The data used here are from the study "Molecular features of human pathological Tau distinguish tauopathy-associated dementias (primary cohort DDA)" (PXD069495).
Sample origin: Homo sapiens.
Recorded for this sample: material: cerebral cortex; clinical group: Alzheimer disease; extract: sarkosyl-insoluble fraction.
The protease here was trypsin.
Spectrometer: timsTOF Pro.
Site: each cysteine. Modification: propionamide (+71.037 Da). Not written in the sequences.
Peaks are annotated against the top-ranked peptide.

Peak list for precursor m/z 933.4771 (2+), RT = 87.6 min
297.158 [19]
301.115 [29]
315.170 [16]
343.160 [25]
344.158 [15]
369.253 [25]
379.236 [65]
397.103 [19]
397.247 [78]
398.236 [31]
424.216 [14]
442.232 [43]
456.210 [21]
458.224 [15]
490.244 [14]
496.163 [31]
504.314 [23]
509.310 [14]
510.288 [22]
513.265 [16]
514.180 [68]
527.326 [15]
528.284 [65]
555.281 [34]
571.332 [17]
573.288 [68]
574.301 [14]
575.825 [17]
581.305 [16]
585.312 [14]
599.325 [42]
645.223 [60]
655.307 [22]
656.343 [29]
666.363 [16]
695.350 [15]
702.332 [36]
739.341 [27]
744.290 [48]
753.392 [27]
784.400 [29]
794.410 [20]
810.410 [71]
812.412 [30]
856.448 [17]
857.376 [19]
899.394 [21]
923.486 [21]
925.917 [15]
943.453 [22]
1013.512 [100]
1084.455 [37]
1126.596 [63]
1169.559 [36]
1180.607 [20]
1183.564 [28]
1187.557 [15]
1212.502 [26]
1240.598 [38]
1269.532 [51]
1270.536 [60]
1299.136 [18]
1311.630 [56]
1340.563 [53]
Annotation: y6 (666.36), y7 +S (753.39), y8 +G (810.41), y9 +L (923.49), y11 +DM (1169.56), y12 +A (1240.60), y13 +A (1311.63), b4 (343.16), b5 +V (442.23), b9 (812.41), b10 +M (943.45), b5-H2O (424.22), b9-H2O (794.41)
Likeliest peptide: EGGVVIAADMLGSYGSLAR, almost certain
PTMs: none
Elemental formula: C80H132N22O27S
Mass error: +2.3 ppm
Share of listed intensity explained: 20%
Bonds covered: 10 of 18
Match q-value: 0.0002
From protein: Proteasome subunit beta type-4 (PSMB4, P28070)
Protein positions: 62-80
Measured neutral mass: 1864.940 Da
Peptide ends: one end was not made by the enzyme